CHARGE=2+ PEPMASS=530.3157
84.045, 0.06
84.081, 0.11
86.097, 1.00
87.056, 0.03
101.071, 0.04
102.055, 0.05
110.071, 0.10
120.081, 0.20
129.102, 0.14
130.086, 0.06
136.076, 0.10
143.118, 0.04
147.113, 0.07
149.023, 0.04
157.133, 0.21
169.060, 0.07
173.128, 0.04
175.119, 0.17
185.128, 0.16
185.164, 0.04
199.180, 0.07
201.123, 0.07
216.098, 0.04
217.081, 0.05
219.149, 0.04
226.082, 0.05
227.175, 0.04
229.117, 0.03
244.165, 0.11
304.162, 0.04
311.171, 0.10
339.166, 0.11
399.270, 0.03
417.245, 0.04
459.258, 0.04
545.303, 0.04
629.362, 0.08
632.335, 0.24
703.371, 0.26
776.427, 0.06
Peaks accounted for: y1 +K = 147.113, y2 +P = 244.165, y4 +TN = 459.258, y6 +GI = 629.362, y7 +F = 776.427, b2 +AI = 185.128, y1-H2O = 129.102, y1-NH3 = 130.086, a2 = 157.133, TN internal = 216.098, imm K-NH3 = 84.081, imm L/I = 86.097, imm N = 87.056, imm F = 120.081
Candidate: AIVFGITNPK
Reliability: 0.99
Runners-up: none in contention
Elemental formula: C50H82N12O13
Monoisotopic mass: 1058.6124 Da
Bonds covered: 6 of 9
Source protein: Ig-like domain-containing protein (A0A5K4FAN4)
Taxon: Schistosoma mansoni
Neutral mass: 1058.617 Da

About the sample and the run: The biological material was derived from Schistosoma mansoni. Experimental condition: material: male head; time: adult, 45 days after mouse infection; sex: male. Protein digestion was performed with trypsin.